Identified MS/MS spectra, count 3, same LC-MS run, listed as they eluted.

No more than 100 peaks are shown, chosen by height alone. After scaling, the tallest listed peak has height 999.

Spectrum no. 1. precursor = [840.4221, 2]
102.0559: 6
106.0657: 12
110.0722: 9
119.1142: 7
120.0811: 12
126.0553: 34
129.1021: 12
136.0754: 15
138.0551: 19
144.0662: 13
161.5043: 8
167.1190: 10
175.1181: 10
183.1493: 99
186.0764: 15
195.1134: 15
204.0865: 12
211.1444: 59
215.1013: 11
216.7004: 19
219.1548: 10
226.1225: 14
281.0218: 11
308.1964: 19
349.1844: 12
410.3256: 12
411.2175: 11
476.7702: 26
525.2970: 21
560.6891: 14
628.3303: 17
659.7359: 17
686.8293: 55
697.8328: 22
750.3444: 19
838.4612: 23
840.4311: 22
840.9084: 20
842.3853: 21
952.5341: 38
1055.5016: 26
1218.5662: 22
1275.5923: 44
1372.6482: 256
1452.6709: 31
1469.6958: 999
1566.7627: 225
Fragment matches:
102.0559  Imm-E
136.0754  Imm-Y
167.1190  int. PP-CO
183.1493  a2
195.1134  int. PP
211.1444  b2
308.1964  b3
349.1844  int. PPPG
411.2175  b8-NH3++
686.8293  y13++
838.4612  b8
842.3853  y8
1055.5016  y10
1218.5662  y11
1275.5923  y12
1372.6482  y13
1452.6709  y14-NH3
1469.6958  y14
1566.7627  y15
Ranking:
#1 LPPPGYGRPPISNEEG: 90%
Formula: C75H114N20O24 | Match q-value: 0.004 | Source protein: Enamelin (ENAM, Q9NRM1) | Order taken from the database: G7-R8, P9-G16

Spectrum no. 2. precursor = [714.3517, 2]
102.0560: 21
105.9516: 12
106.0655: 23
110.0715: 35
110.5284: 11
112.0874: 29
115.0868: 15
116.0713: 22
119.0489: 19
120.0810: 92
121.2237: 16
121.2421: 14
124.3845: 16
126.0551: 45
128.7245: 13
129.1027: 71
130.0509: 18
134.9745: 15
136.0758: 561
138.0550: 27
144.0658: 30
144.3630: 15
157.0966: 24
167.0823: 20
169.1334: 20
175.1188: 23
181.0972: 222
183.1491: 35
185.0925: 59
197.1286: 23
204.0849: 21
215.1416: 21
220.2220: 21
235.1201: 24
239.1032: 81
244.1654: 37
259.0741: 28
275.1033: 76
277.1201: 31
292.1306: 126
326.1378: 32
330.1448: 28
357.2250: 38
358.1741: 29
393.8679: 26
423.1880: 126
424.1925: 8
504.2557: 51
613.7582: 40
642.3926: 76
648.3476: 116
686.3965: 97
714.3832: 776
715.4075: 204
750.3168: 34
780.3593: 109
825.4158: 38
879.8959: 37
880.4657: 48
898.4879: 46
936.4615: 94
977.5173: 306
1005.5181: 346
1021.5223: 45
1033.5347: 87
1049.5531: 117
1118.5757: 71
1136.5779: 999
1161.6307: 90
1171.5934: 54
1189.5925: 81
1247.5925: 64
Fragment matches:
112.0874  Imm-R-NH3
136.0758  Imm-Y
157.0966  int. PS-CO
167.0823  int. PS-H2O
185.0925  int. PS
239.1032  y2
275.1033  b2-NH3
292.1306  b2
326.1378  y3
357.2250  int. SIR
423.1880  y4
424.1925  y4 13C
648.3476  b5
780.3593  y7
936.4615  y8
977.5173  a8
1005.5181  b8
1049.5531  y9
1118.5757  y10-H2O
1136.5779  y10
1171.5934  b10-H2O
Ranking:
#1 YQSIRPPYPSYG: 99%
Formula: C67H94N16O19 | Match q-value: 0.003 | Source protein: Amelogenin, X isoform (AMELX, Q99217) | Order taken from the database: Y1-Q2, P6-Y8, Y11-G12

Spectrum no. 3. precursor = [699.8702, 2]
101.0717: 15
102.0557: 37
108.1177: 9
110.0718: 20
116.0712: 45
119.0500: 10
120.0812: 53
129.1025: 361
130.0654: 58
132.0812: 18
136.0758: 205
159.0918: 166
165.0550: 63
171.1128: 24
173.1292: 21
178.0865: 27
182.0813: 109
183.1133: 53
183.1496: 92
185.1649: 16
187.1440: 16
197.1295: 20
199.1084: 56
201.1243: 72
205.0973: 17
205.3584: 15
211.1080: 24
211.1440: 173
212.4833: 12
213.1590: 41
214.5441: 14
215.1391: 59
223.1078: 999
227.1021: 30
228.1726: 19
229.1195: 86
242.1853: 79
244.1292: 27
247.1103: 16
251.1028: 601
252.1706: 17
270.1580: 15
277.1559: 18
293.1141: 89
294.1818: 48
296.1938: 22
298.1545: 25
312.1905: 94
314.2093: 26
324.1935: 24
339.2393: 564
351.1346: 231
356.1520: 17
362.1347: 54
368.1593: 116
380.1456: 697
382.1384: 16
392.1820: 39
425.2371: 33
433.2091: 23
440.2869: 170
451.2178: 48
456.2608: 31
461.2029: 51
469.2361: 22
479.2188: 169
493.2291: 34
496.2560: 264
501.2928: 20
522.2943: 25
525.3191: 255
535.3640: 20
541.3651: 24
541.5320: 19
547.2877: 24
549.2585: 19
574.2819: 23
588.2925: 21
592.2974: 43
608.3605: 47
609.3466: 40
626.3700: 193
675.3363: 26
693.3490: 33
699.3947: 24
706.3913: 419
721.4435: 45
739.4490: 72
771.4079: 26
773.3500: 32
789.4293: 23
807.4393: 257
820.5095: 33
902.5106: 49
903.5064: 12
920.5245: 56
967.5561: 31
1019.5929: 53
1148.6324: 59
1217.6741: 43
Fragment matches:
102.0557  Imm-E
136.0758  Imm-Y
159.0918  Imm-W
171.1128  int. TP-CO
182.0813  y1
183.1496  int. PL-CO
185.1649  int. VL-CO
187.1440  int. LT-CO
197.1295  int. LT-H2O
199.1084  int. TP
201.1243  int. EV-CO
211.1080  int. EV-H2O
211.1440  int. PL
213.1590  int. VL
215.1391  int. LT
223.1078  a2
229.1195  int. EV
242.1853  int. LK
251.1028  b2
293.1141  int. YE
294.1818  int. LTP-H2O
312.1905  int. LTP
314.2093  int. VLT
339.2393  int. PLK
362.1347  b3-H2O
368.1593  y2
380.1456  b3
392.1820  int. YEV
440.2869  int. TPLK
451.2178  a4
461.2029  b4-H2O
479.2188  b4
496.2560  y3
501.2928  y8-H2O++
525.3191  int. PLKW
574.2819  b5-H2O
592.2974  b5
609.3466  y4
675.3363  b6-H2O
693.3490  b6
706.3913  y5
789.4293  y6-H2O
807.4393  y6
902.5106  y7-H2O
903.5064  y7-H2O 13C
920.5245  y7
1019.5929  y8
1148.6324  y9
Ranking:
#1 SYEVLTPLKWY: 99%
Formula: C69H99N13O18 | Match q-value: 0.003 | Source protein: Amelogenin, X isoform (AMELX, Q99217) | Order taken from the database: S1-Y2

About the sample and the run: Derived from Homo sapiens. Enamel etched with 1.5 M HCl (three 4-min or one 10-min incubation), dried, desalted on SDB-XC StageTips; nanoLC on 50 cm C18 column, Q Exactive Plus, data-dependent HCD MS/MS. Conditions of this sample: material: tooth enamel (archaeological remains). Sample preparation did not include digestion with a protease.